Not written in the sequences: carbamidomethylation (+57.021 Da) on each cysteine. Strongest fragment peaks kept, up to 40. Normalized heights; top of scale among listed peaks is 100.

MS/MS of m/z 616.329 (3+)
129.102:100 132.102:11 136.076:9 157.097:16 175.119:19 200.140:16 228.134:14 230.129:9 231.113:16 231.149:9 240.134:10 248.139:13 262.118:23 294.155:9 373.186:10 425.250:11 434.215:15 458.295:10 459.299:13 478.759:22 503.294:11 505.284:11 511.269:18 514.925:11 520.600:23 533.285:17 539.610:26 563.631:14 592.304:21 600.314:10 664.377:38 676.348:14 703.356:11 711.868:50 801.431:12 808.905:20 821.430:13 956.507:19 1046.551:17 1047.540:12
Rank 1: KFNINFGPQHPAAHGVL
ID confidence: 0.99
Modifications: none
Molecular formula: C86H127N25O21
Explained intensity: 42%
Cleavages seen: 8 of 16
Peptide ends: one end was not made by the enzyme
Residues the ladder does not order: K1-I4, N5-G7, P8-Q9, P11-A12, H14-G15
Annotated peaks: 132.102 [y1]; 425.250 [y4]; 664.377 [y7]; 801.431 [y8]; 503.294 [b4]; 821.430 [b7]; 1046.551 [b9]; 592.304 [b10 2+]; 676.348 [b12 2+]; 711.868 [b13 2+]; 808.905 [b15 2+]; 373.186 [b3-NH3]; 600.314 [b5-NH3]; 703.356 [b13-NH3 2+]; 240.134 [int PAA]; 294.155 [int HGV]; 434.215 [int QHPA]; 533.285 [int PAAHGV]

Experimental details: The sample originates from Caulobacter vibrioides. Peptides were generated by digestion with trypsin. Instrument and fragmentation method: Q Exactive Plus, HCD.